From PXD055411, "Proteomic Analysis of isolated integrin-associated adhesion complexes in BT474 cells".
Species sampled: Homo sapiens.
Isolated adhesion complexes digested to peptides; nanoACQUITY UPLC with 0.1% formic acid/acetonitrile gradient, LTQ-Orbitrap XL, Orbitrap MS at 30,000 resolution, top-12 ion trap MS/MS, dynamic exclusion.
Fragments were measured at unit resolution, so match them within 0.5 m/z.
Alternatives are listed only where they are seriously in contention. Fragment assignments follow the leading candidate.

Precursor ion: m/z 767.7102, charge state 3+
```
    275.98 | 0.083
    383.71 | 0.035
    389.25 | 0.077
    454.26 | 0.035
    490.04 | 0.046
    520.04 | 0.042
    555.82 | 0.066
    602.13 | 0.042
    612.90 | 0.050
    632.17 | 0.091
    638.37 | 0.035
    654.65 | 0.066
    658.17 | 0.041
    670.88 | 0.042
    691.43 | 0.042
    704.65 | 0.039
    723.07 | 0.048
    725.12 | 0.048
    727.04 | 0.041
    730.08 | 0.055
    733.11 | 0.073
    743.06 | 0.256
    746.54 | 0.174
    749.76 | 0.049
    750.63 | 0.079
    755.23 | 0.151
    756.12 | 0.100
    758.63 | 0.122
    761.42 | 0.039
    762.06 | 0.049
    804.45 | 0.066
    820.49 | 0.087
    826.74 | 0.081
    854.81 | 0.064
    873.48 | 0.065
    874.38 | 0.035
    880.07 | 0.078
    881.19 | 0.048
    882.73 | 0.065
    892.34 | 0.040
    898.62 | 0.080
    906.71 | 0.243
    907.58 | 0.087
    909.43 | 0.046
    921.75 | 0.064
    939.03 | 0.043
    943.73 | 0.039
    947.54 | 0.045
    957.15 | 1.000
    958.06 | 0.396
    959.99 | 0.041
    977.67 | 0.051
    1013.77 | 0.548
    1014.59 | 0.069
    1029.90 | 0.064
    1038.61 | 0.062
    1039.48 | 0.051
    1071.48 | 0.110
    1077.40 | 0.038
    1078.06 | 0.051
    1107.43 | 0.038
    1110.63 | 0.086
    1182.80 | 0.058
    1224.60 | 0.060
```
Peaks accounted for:
820.49 → y7
1038.61 → y9 +SM
1224.60 → y10 +W
612.90 → y10(2+)
727.04 → y12(2+) +EV
826.74 → y14(2+) +QA
906.71 → y15(2+) +C(cam)
957.15 → y16(2+) +T
1013.77 → y17(2+) +I
1071.48 → y18(2+) +D
275.98 → b2 +C(cam)D
389.25 → b3 +I
490.04 → b4 +T
1077.40 → b9
1078.06 → b18(2+)
632.17 → b5-H2O or b10(2+)
1039.48 → y9 isotope
Suggested sequence: C(cam)DITC(cam)QAEVWSMFTAILKK
Estimated confidence: 98%
Formula: C101H161N25O30S3
Calculated mass: 2300.1003 Da
Backbone bonds with an ion: 10 of 18
Protein: Lipopolysaccharide-responsive and beige-like anchor protein (LRBA, P50851)
Taxon: Homo sapiens
Precursor neutral mass: 2300.109 Da